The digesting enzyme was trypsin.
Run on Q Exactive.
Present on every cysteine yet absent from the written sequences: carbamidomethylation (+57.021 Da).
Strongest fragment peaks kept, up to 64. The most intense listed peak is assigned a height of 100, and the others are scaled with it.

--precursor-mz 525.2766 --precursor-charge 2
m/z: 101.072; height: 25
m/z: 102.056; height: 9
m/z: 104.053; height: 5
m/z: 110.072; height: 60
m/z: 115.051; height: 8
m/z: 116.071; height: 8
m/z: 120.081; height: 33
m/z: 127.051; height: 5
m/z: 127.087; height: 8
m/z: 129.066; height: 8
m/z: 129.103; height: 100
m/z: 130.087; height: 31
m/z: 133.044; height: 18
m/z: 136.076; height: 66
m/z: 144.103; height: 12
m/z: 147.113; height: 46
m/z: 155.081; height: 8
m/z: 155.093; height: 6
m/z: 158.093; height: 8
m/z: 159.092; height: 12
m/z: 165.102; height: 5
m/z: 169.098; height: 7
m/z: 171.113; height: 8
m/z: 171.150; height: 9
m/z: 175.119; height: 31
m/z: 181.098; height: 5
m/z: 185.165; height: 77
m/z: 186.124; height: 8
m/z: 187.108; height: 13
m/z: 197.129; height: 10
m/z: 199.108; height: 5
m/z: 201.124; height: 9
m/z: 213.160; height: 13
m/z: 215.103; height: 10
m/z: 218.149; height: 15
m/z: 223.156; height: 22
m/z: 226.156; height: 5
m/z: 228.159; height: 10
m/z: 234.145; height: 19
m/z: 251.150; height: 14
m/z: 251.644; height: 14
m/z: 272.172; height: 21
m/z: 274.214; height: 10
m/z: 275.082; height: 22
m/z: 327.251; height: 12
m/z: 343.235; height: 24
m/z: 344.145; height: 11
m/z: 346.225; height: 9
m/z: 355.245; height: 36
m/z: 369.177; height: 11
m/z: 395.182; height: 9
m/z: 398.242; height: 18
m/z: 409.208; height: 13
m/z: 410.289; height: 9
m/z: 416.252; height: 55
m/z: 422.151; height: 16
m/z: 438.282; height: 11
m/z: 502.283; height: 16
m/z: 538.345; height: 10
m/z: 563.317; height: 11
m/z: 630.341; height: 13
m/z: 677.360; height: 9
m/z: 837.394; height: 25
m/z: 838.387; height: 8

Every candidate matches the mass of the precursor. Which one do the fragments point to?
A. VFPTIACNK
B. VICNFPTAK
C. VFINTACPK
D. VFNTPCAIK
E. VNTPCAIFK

B, which is VICNFPTAK. The b and y ions that match come to 1 for A, 7 for B, 1 for C, 1 for D and 1 for E.

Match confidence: 0.99
Annotated peaks: [(147.113, "y1 +K"), (218.149, "y2 +A"), (416.252, "y4 +PT"), (563.317, "y5 +F"), (677.360, "y6 +N"), (837.394, "y7 +C"), (213.160, "b2 +VI"), (129.103, "y1-H2O"), (130.087, "y1-NH3"), (201.124, "y2-NH3"), (398.242, "y4-H2O"), (185.165, "a2"), (422.151, "int CNF"), (120.081, "imm. F"), (133.044, "imm. C(cam)")]